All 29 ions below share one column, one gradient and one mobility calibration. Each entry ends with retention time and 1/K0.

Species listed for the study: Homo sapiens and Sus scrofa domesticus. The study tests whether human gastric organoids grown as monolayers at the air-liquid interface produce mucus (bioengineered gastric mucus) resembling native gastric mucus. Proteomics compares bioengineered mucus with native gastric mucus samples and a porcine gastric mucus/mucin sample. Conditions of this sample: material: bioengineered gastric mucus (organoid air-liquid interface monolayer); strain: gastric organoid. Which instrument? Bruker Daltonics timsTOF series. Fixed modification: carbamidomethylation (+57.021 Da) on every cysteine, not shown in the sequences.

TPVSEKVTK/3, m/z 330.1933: 6.1 min, 1/K0 0.697
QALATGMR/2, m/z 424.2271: 15.4 min, 1/K0 0.755
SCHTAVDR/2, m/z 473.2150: 1.9 min, 1/K0 0.795
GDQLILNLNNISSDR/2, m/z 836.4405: 44.8 min, 1/K0 1.040
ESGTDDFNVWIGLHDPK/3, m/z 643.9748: 46.5 min, 1/K0 0.876
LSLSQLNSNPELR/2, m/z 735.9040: 36.4 min, 1/K0 0.968
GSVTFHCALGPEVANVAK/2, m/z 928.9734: 36.0 min, 1/K0 1.106
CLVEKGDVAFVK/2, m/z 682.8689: 28.3 min, 1/K0 0.972
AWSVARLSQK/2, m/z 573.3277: 23.7 min, 1/K0 0.855
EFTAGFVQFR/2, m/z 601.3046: 41.9 min, 1/K0 0.885
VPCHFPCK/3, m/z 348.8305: 13.3 min, 1/K0 0.660
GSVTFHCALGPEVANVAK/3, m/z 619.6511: 35.6 min, 1/K0 0.881
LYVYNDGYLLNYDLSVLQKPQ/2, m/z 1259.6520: 63.7 min, 1/K0 1.291
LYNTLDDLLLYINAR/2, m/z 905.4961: 73.1 min, 1/K0 1.100
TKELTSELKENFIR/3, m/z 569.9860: 32.4 min, 1/K0 0.840
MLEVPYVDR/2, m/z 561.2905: 34.7 min, 1/K0 0.843
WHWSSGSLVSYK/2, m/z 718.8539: 37.0 min, 1/K0 0.933
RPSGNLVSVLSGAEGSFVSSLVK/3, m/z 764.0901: 72.8 min, 1/K0 0.881
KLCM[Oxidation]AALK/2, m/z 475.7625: 8.6 min, 1/K0 0.814
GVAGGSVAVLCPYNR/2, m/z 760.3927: 31.2 min, 1/K0 0.961
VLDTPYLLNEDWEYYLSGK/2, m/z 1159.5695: 69.5 min, 1/K0 1.203
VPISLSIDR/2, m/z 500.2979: 31.8 min, 1/K0 0.813
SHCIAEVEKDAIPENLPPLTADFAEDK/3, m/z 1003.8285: 55.5 min, 1/K0 0.989
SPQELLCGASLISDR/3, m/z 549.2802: 43.9 min, 1/K0 0.810
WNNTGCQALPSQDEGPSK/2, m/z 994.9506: 22.6 min, 1/K0 1.093
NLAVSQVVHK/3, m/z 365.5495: 19.2 min, 1/K0 0.677
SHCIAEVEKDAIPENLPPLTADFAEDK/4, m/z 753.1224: 55.6 min, 1/K0 0.812
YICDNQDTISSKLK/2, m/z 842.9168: 24.3 min, 1/K0 1.047
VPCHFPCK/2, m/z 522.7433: 13.3 min, 1/K0 0.804